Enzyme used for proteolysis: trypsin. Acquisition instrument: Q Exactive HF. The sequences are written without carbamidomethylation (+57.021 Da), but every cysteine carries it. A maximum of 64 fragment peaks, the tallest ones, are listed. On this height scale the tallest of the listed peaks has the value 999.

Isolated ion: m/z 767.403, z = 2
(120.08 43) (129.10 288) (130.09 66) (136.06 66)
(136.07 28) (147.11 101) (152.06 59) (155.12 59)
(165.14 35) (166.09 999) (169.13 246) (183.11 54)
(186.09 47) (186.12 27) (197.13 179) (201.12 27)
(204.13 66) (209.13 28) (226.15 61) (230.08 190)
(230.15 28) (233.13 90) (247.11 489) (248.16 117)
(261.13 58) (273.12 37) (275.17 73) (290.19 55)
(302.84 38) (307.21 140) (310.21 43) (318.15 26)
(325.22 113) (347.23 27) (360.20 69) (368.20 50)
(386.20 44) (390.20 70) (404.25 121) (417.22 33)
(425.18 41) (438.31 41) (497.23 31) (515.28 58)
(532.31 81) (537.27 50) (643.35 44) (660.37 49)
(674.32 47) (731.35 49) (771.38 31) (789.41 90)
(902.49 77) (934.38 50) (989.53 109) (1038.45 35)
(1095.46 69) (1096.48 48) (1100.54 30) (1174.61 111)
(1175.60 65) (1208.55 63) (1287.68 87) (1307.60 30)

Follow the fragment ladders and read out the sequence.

Charge 2+ and m/z 767.403 put the neutral mass of the precursor at 1532.791 Da.

Start at 19.018 (water plus a proton) and follow the y series from the C-terminus:
y1 147.11: +128.09 = K
y2 248.16: +101.05 = T
y3 347.23: +99.07 = V
y4 404.25: +57.02 = G
y5 532.31: +128.06 = Q
y6 660.37: +128.06 = Q
y7 789.41: +129.04 = E
y8 902.49: +113.08 = L/I
y9 989.53: +87.04 = S
y11 1174.61: +185.08 = a gap that fits A + N, or G + Q (order open)
y12 1287.68: +113.07 = L/I
Spacing between the final y ion and MH+: 246.12 = a gap that fits F + V, or M(+15.99) + V (order open)

b ions, from the N-terminus, starting at a proton (1.007):
b2 247.11: +246.10 = a gap that fits M(+15.99) + V (order open)
b3 360.20: +113.09 = L/I
b4 417.22: +57.02 = G

Between the cleavages of b 417.22 and y 989.53, by the precursor mass: 128.06 = Q

Sequence with mass gaps: [gap 246.10]LGQSLEQQGVTK. I and L are not distinguished.

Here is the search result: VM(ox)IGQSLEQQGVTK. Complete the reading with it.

246.10 Da is VM(ox), whose residues add up to 246.104.
Total: 1532.787 Da calculated, 1532.791 Da from the precursor.

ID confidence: 99%
Peak labels: y1-H2O = 129.10; y1-NH3 = 130.09; y1 = 147.11; b2-CH4SO = 183.11; y2-H2O = 230.15; b2 = 247.11; y2 = 248.16; int(GQS) = 273.12; int(M(ox)IG) = 318.15; y3 = 347.23; b3 = 360.20; y7-H2O^2 = 386.20; y4 = 404.25; b4 = 417.22; y5-NH3 = 515.28; y5 = 532.31; y6-NH3 = 643.35; y6 = 660.37; y7 = 789.41; y8 = 902.49; y9 = 989.53; y10-NH3 = 1100.54; y11 = 1174.61; y12 = 1287.68
Probable second peptide in the scan: KPVIGCFGHFDAGK (2+, m/z 766.89): y2 = 204.13; b2 = 226.15; y3 = 275.17; b3 = 325.22; y4 = 390.20; b4 = 438.31; y5 = 537.27; y6 = 674.32; y7 = 731.35; y9 = 1038.45; y11 = 1208.55